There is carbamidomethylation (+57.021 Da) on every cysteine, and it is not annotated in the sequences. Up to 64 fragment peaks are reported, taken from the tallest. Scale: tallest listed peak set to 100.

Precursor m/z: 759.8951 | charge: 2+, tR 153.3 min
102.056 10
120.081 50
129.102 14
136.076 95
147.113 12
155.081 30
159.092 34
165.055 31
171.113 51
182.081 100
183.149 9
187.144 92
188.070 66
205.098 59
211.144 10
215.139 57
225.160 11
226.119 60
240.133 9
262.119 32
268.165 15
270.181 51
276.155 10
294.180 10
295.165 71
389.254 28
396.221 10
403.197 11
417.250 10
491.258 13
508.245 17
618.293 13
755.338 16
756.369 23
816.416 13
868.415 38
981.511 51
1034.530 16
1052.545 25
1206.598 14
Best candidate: IGVFSYGSGLAATLY (high)
Elemental formula: C72H107N15O21; Mass error: -0.6 ppm; Share of listed intensity explained: 57%; Bond coverage: 8 of 14; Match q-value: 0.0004; Observed mass: 1517.776 Da
Peaks accounted for: y1 at 182.081; y2 at 295.165; b2 at 171.113; b3 at 270.181; b4 at 417.250; b9 at 868.415; b10 at 981.511; b11 at 1052.545; b11-H2O at 1034.530; a4 at 389.254; internal TL-CO at 187.144; internal TL at 215.139; F immonium at 120.081; Y immonium at 136.076

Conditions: The sample was prepared from Homo sapiens. Sample conditions: strain: U2OS; material: cells. Proteolysis: trypsin. Which instrument? Q Exactive.